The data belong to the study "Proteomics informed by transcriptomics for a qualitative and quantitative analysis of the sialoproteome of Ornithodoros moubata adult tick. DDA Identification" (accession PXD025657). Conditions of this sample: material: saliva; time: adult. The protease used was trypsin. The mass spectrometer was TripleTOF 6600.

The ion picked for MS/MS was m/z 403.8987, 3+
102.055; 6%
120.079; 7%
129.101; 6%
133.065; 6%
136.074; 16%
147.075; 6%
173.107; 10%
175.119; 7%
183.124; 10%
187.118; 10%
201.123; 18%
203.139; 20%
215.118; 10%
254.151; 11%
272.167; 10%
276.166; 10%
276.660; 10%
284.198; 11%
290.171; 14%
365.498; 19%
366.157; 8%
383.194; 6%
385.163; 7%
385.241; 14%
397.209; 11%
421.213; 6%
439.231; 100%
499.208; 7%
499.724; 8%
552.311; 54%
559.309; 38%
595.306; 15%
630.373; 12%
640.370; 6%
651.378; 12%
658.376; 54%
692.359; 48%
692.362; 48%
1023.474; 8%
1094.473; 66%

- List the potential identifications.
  {"KISTEVIYTR": 0.99}

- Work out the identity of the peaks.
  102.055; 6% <imm. E>
120.079; 7% <unassigned>
129.101; 6% <unassigned>
133.065; 6% <unassigned>
136.074; 16% <imm. Y>
147.075; 6% <unassigned>
173.107; 10% <unassigned>
175.119; 7% <y1>
183.124; 10% <unassigned>
187.118; 10% <unassigned>
201.123; 18% <IS internal>
203.139; 20% <unassigned>
215.118; 10% <unassigned>
254.151; 11% <unassigned>
272.167; 10% <unassigned>
276.166; 10% <y2>
276.660; 10% <y4++>
284.198; 11% <unassigned>
290.171; 14% <unassigned>
365.498; 19% <unassigned>
366.157; 8% <unassigned>
383.194; 6% <unassigned>
385.163; 7% <unassigned>
385.241; 14% <unassigned>
397.209; 11% <unassigned>
421.213; 6% <unassigned>
439.231; 100% <y3>
499.208; 7% <unassigned>
499.724; 8% <unassigned>
552.311; 54% <y4>
559.309; 38% <b5>
595.306; 15% <unassigned>
630.373; 12% <unassigned>
640.370; 6% <b6-H2O>
651.378; 12% <y5>
658.376; 54% <b6>
692.359; 48% <unassigned>
692.362; 48% <unassigned>
1023.474; 8% <unassigned>
1094.473; 66% <unassigned>

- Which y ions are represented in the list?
  y1, y2, y3, y4 and y5.

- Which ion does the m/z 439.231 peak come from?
  The annotation at m/z 439.231 is y3, which stands for the last 3 residues (YTR), charge 1+.

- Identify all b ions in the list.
  b5 and b6.

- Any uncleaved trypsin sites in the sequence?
  Cleavage did not occur after K1; the total is 1.